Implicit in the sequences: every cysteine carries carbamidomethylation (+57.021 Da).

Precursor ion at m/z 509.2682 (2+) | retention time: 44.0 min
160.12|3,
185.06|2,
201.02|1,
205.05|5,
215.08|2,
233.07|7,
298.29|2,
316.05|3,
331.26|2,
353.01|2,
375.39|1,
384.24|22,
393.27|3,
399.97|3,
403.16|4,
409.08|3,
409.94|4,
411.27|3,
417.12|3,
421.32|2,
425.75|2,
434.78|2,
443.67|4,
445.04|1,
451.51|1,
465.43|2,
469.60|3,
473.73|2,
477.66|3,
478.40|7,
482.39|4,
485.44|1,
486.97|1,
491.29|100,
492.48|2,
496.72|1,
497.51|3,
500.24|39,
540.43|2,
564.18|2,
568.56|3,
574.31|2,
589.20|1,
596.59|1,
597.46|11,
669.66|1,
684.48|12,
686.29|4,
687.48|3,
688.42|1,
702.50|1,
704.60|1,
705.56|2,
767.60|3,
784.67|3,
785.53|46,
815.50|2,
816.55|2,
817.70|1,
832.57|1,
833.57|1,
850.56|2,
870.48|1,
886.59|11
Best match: MTTSGEIIR[Label:13C(6)15N(4)]
Certainty: 99%
Modifications: a heavy SILAC label on R9
Formula: C35[13C]6H74N8[15N]4O15S
Monoisotopic mass: 1016.5200 Da
Intensity explained: 45%
Precursor neutral mass: 1016.522 Da
Order not fixed by the main ion series: I8-R9
Explained peaks:
160.12|3 none,
185.06|2 none,
201.02|1 none,
205.05|5 none,
215.08|2 none,
233.07|7 b2,
298.29|2 y2,
316.05|3 none,
331.26|2 none,
353.01|2 none,
375.39|1 none,
384.24|22 y7-H2O(2+),
393.27|3 none,
399.97|3 none,
403.16|4 b4-H2O,
409.08|3 none,
409.94|4 none,
411.27|3 y3,
417.12|3 none,
421.32|2 b4,
425.75|2 none,
434.78|2 none,
443.67|4 none,
445.04|1 none,
451.51|1 none,
465.43|2 none,
469.60|3 none,
473.73|2 none,
477.66|3 none,
478.40|7 b5,
482.39|4 none,
485.44|1 none,
486.97|1 none,
491.29|100 none,
492.48|2 none,
496.72|1 none,
497.51|3 none,
500.24|39 precursor-H2O(2+),
540.43|2 y4,
564.18|2 none,
568.56|3 none,
574.31|2 none,
589.20|1 none,
596.59|1 none,
597.46|11 y5,
669.66|1 none,
684.48|12 y6,
686.29|4 none,
687.48|3 none,
688.42|1 none,
702.50|1 none,
704.60|1 none,
705.56|2 none,
767.60|3 y7-H2O,
784.67|3 none,
785.53|46 y7,
815.50|2 none,
816.55|2 none,
817.70|1 none,
832.57|1 none,
833.57|1 none,
850.56|2 none,
870.48|1 none,
886.59|11 y8

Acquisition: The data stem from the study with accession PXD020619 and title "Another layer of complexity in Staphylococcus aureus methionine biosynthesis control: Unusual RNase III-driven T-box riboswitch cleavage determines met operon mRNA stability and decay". The sample material stems from Staphylococcus aureus subsp. aureus str. Newman. Digestion enzyme: trypsin. Method used for fragmentation: CID. Fragment m/z values are accurate only to about 0.5.